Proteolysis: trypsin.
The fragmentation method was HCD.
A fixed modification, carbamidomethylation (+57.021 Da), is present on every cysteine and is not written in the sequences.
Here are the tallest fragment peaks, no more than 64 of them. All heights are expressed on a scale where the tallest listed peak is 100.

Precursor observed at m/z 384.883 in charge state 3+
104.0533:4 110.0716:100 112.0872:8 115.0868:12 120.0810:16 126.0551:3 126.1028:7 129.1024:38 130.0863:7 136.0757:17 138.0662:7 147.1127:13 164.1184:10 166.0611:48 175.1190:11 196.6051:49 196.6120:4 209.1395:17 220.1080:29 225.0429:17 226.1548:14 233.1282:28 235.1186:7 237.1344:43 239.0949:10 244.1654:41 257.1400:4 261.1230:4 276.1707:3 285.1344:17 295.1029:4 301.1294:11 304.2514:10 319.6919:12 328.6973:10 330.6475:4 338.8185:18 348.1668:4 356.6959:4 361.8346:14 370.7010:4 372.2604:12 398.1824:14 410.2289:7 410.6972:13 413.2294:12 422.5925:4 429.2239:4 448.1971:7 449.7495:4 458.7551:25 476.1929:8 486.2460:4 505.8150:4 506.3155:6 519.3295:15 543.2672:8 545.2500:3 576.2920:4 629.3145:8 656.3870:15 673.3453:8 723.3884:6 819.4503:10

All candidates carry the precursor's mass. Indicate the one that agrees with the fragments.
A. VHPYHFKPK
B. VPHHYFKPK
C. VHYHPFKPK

The peptide is VHPYHFKPK (A).

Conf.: 0.99
Fragment matches:
110.0716,immonium H
120.0810,immonium F
129.1024,y1-18
130.0863,y1-17
136.0757,immonium Y
147.1127,y1
209.1395,a2
226.1548,y2-18
237.1344,b2
244.1654,y2
328.6973,y5^2
372.2604,y3
398.1824,int(HPY)
410.2289,y6^2
413.2294,int(HFK)
448.1971,int(YHF)
458.7551,y7^2
519.3295,y4
545.2500,int(PYHF)
576.2920,int(YHFK)
656.3870,y5
673.3453,int(PYHFK)
819.4503,y6